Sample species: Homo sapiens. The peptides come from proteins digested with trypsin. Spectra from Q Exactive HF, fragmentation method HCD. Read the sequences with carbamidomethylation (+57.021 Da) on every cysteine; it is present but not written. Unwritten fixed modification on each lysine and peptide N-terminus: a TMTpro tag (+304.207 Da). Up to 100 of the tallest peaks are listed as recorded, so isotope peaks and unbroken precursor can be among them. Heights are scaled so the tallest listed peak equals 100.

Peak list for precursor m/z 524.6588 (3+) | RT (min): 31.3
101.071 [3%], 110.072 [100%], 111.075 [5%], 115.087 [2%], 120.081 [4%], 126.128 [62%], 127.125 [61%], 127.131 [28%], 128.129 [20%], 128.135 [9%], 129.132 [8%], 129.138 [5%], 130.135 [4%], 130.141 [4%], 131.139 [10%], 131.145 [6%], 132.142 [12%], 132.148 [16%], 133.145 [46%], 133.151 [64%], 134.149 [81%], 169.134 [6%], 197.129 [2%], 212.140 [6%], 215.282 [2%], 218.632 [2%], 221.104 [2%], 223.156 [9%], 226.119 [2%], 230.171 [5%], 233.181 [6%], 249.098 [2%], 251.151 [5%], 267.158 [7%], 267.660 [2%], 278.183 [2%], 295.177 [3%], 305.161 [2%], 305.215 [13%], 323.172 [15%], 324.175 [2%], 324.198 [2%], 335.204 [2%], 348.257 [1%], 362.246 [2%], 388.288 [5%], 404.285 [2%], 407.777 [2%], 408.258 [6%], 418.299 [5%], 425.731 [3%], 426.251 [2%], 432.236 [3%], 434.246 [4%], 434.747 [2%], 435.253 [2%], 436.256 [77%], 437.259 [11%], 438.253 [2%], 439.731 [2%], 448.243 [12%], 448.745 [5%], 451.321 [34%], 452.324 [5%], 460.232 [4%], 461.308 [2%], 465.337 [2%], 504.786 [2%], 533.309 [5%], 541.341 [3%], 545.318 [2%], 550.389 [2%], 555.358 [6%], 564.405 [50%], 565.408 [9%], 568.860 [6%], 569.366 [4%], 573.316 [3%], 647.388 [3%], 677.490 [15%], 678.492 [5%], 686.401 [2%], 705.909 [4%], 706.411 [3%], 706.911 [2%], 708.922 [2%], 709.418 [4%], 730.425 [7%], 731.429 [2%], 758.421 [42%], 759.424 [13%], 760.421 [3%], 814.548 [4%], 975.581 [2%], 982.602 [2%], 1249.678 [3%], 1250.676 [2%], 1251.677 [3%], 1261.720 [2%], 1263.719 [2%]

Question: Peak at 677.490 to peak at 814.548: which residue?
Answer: The gap equals 137.058 and corresponds to histidine (H), which has a residue mass of 137.059.

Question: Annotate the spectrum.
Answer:
- 101.071: Imm-Q
- 110.072: Imm-H
- 111.075: Imm-H 13C
- 126.128: tag reporter
- 127.125: tag reporter
- 127.131: tag reporter
- 128.129: tag reporter
- 128.135: tag reporter
- 129.132: tag reporter
- 129.138: tag reporter
- 130.135: tag reporter
- 130.141: tag reporter
- 131.139: tag reporter
- 131.145: tag reporter
- 132.142: tag reporter
- 132.148: tag reporter
- 133.145: tag reporter
- 133.151: tag reporter
- 134.149: tag reporter
- 223.156: HI-CO internal
- 226.119: PQ internal
- 251.151: HI internal
- 305.215: cleaved tag
- 323.172: PPQ internal
- 324.175: PPQ internal 13C
- 407.777: y4++
- 408.258: a1
- 436.256: b1
- 437.259: b1 13C
- 439.731: b5-NH3++
- 448.243: b5++
- 448.745: b5++ 13C
- 451.321: y1
- 452.324: y1 13C
- 460.232: PPQH internal
- 504.786: b6++
- 533.309: b2
- 564.405: y2
- 565.408: y2 13C
- 568.860: y7++
- 569.366: y7++ 13C
- 573.316: PPQHI internal
- 677.490: y3
- 678.492: y3 13C
- 686.401: PPQHII internal
- 730.425: a4
- 731.429: a4 13C
- 758.421: b4
- 759.424: b4 13C
- 760.421: b4 13C2
- 814.548: y4

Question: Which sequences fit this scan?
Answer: MPPQHIIK (very high, 99%)

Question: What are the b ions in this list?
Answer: b1, b2, b4, b5 and b6.

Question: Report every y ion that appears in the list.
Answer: y1, y2, y3, y4 and y7.